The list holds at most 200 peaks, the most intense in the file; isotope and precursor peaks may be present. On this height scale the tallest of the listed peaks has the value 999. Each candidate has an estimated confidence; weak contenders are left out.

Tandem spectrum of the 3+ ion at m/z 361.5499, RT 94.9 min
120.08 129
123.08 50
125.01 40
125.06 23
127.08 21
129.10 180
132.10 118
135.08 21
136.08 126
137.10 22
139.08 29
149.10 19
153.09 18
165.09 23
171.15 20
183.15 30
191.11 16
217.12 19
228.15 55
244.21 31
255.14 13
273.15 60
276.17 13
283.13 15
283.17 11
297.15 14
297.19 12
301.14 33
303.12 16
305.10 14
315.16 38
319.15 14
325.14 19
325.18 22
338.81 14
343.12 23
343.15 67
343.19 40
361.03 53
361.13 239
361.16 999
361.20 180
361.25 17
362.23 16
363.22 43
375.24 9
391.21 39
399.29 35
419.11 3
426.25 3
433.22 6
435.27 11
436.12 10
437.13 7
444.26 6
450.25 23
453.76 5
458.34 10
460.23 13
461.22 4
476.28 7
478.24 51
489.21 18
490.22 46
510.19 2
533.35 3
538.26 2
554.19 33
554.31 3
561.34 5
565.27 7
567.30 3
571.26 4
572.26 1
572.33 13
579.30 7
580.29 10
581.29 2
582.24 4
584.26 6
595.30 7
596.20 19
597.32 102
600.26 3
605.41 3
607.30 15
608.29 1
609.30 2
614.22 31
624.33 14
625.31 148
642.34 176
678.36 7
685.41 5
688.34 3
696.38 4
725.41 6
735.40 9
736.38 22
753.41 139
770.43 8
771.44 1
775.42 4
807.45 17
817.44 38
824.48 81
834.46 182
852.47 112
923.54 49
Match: RAYSFKVVL
Conf.: very strong
Other candidates: none
Modified residues: none
Matched intensity: 31%
Bond coverage: 7 of 8
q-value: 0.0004
Taxon: Homo sapiens
Measured neutral mass: 1081.628 Da
Annotation: Imm-F 120.08, y(1) 132.10, Imm-Y 136.08, b(2) 228.15, a(3) 363.22, internal FKV 375.24, b(3) 391.21, a(4) 450.25, y(4) 458.34, b(4)-H2O 460.23, b(4)-NH3 461.22, b(8)^2 476.28, b(4) 478.24, a(5) 597.32, y(5) 605.41, b(5)-H2O 607.30, b(5) 625.31, a(6) 725.41, b(6)-H2O 735.40, b(6)-NH3 736.38, b(6) 753.41, a(7) 824.48, b(7)-H2O 834.46, b(7) 852.47

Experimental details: Species of origin: Homo sapiens. Sample details: material: lung tumor tissue; clinical group: non-small cell lung carcinoma; extract: MHC class I immunoprecipitation (W6/32), eluted peptides. Measurement was carried out with no protease digestion. Run on orbitrap.